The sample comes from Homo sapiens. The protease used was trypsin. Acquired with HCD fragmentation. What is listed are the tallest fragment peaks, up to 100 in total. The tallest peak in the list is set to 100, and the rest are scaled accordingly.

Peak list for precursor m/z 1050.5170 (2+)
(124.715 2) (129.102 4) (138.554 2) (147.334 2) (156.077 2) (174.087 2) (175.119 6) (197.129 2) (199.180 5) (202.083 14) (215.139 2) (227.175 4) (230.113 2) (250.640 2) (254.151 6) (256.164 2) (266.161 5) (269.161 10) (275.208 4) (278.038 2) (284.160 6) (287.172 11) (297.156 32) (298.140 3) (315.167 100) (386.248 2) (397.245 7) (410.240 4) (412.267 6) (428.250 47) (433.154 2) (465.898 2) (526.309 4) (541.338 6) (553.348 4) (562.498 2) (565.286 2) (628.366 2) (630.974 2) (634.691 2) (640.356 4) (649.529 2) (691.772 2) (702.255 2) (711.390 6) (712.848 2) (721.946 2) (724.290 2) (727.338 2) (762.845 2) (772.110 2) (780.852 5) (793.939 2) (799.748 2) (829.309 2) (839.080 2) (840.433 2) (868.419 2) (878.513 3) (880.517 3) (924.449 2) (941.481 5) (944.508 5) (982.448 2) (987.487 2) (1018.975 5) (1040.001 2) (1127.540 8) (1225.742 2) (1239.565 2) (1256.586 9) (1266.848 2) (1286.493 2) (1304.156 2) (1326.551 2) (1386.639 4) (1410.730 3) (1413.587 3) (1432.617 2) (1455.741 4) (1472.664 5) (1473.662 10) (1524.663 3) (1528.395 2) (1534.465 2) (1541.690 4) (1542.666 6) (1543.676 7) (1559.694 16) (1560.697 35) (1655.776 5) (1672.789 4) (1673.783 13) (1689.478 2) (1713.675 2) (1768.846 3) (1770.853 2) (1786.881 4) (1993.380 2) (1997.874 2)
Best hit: [Carbamyl]-GTILISSEEGETEANNHKK
Confidence: firm, 99%
Chemical formula: C86H142N26O35; Calculated monoisotopic mass: 2099.0131 Da; Mass error: +3.0 ppm; Cleavages seen: 14 of 18; Source protein: SUMO-activating enzyme subunit 2 (UBA2, Q9UBT2); Protein positions: 487-505; Precursor neutral mass: 2099.019 Da
Fragment annotation: 275.208 (y2), 412.267 (y3), 526.309 (y4), 640.356 (y5), 711.390 (y6), 840.433 (y7), 941.481 (y8), 1127.540 (y10), 1256.586 (y11), 1472.664 (y13), 1559.694 (y14), 1672.789 (y15), 202.083 (b2), 315.167 (b3), 428.250 (b4), 541.338 (b5), 628.366 (b6), 129.102 (y1-H2O), 924.449 (y8-NH3), 1239.565 (y11-NH3), 1541.690 (y14-H2O), 1542.666 (y14-NH3), 1768.846 (y16-NH3), 297.156 (b3-H2O), 410.240 (b4-H2O), 174.087 (a2), 287.172 (a3), 197.129 (int(TI-H2O)), 199.180 (int(IL-CO)), 215.139 (int(TI)), 227.175 (int(IL)), 266.161 (int(HK)), 433.154 (int(SSEE)), 1543.676 (y14-NH3 13C)